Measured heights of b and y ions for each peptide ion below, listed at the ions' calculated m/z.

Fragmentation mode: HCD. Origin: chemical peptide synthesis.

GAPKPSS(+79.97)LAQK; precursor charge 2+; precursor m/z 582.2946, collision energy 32
129.066	10	b2
147.113	34	y1
226.119	10	b3
275.171	17	y2
346.208	16	y3
405.691	6	y7 2+
459.293	19	y4
518.265	63	y9 2+
810.376	100	y7
889.418	9	b9
938.471	7	y8
1035.523	8	y9

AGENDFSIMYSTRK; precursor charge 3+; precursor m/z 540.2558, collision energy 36
129.066	23	b2
147.113	19	y1
258.108	7	b3
327.682	2	y5 2+
393.202	4	y6 2+
404.262	10	y3
449.744	4	y7 2+
487.178	4	b5
491.294	47	y4
493.260	7	y8 2+
566.795	12	y9 2+
624.308	3	y10 2+
654.357	80	y5
681.330	5	y11 2+
785.397	100	y6
898.482	29	y7
985.514	46	y8
1132.582	13	y9
1247.609	2	y10

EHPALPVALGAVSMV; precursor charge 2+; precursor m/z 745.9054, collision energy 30
118.086	2	y1
249.127	24	y2
267.109	17	b2
336.159	10	y3
372.706	2	b7 2+
408.224	14	b8 2+
435.199	6	b4
464.766	23	b9 2+
493.277	100	b10 2+
528.795	37	b11 2+
548.283	29	b5
578.330	6	b12 2+
621.846	8	b13 2+
676.370	2	y7
744.404	11	b7
815.441	26	b8
928.525	24	b9
985.547	12	b10
1056.584	32	b11
1127.649	2	y12
1155.652	15	b12
1242.684	7	b13
1373.725	2	b14

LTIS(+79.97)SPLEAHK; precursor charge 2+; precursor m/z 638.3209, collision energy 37
147.113	58	y1
215.139	68	b2
284.172	61	y2
347.698	13	y6 2+
355.209	50	y3
484.251	27	y4
597.336	15	y5
694.388	100	y6
781.420	49	y7
948.419	14	y8

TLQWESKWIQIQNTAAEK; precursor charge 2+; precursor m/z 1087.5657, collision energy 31
147.113	31	y1
215.139	47	b2
276.155	28	y2
343.198	100	b3
347.193	56	y3
418.230	50	y4
519.277	39	y5
529.277	42	b4
633.320	56	y6
658.320	36	b5
715.394	8	y12 2+
745.352	19	b6
758.910	11	y13 2+
761.379	69	y7
771.409	6	b12 2+
823.431	8	y14 2+
873.446	14	b7
874.463	58	y8
878.954	6	b14 2+
914.473	6	b15 2+
916.471	22	y15 2+
980.500	19	y16 2+
1002.521	83	y9
1014.513	6	b17 2+
1059.526	47	b8
1115.605	78	y10
1172.610	36	b9
1300.668	17	b10
1301.685	97	y11
1413.753	14	b11
1429.780	25	y12
1516.812	47	y13
1541.811	6	b12
1645.854	19	y14
1831.934	17	y15

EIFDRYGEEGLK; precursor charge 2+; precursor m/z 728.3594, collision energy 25
147.113	100	y1
243.134	33	b2
260.197	23	y2
317.218	91	y3
390.202	2	b3
446.261	68	y4
476.248	65	y8 2+
505.229	17	b4
533.762	3	y9 2+
570.254	3	b9 2+
575.304	3	y5
598.765	27	b10 2+
607.296	49	y10 2+
632.325	19	y6
655.307	6	b11 2+
661.330	15	b5
663.838	65	y11 2+
795.388	23	y7
824.394	10	b6
881.415	9	b7
951.489	31	y8
1010.458	66	b8
1066.516	12	y9
1139.500	59	b9
1196.522	82	b10
1213.585	37	y10
1309.606	94	b11
1326.669	3	y11

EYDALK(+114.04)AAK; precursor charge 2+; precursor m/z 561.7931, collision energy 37
147.113	35	y1
218.150	27	y2
289.187	65	y3
293.113	5	b2
322.708	2	y5 2+
358.227	1	y6 2+
408.140	7	b3
479.177	2	b4
497.272	2	y8 2+
531.325	100	y4
644.409	63	y5
715.446	54	y6
830.473	84	y7
993.536	4	y8

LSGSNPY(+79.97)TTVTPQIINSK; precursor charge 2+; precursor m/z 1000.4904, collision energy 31
147.113	3	y1
201.123	4	b2
234.145	10	y2
258.145	2	b3
348.188	24	y3
459.220	10	b5
461.272	24	y4
574.356	9	y5
771.384	100	y13 2+
799.302	5	b7
799.467	88	y7
828.406	2	y14 2+
900.350	3	b8
900.515	56	y8
999.583	11	y9
1100.631	16	y10
1201.679	18	y11
1444.708	7	y12
1541.761	32	y13

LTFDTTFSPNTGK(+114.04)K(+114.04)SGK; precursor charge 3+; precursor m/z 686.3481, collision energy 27
147.113	4	y1
204.134	7	y2
215.139	60	b2
291.166	15	y3
388.225	2	y5 2+
416.735	1	y6 2+
467.259	5	y7 2+
477.234	7	b4
524.281	3	y8 2+
533.304	13	y4
572.807	72	y9 2+
578.282	3	b5
616.323	48	y10 2+
689.857	32	y11 2+
740.381	40	y12 2+
775.442	4	y5
790.905	51	y13 2+
832.464	18	y6
848.418	64	y14 2+
913.430	20	b8
921.953	100	y15 2+
933.511	14	y7
972.477	32	y16 2+
1010.483	5	b9
1047.554	7	y8
1144.607	72	y9
1231.639	41	y10
1378.707	13	y11
1479.755	3	y12

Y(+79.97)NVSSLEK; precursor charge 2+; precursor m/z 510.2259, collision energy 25
147.113	17	y1
276.155	13	y2
358.080	63	b2
389.239	7	y3
457.148	23	b3
476.271	26	y4
544.180	3	b4
563.304	100	y5
662.372	61	y6
776.415	14	y7
873.339	1	b7

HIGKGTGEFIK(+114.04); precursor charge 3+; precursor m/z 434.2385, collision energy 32
251.150	72	b2
261.156	36	y1
297.672	7	b6 2+
308.172	8	b3
326.182	5	b7 2+
374.240	6	y2
390.704	33	b8 2+
436.267	12	b4
464.238	100	b9 2+
493.288	8	b5
497.272	5	y8 2+
520.780	26	b10 2+
594.336	34	b6
650.351	6	y4
651.357	7	b7
780.400	22	b8
808.420	9	y6
927.468	63	b9
1040.552	5	b10

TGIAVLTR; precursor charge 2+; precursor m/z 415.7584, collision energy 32
159.076	14	b2
175.119	9	y1
272.160	13	b3
276.167	5	y2
343.198	4	b4
389.251	19	y3
488.319	34	y4
559.356	100	y5
672.440	12	y6
729.462	13	y7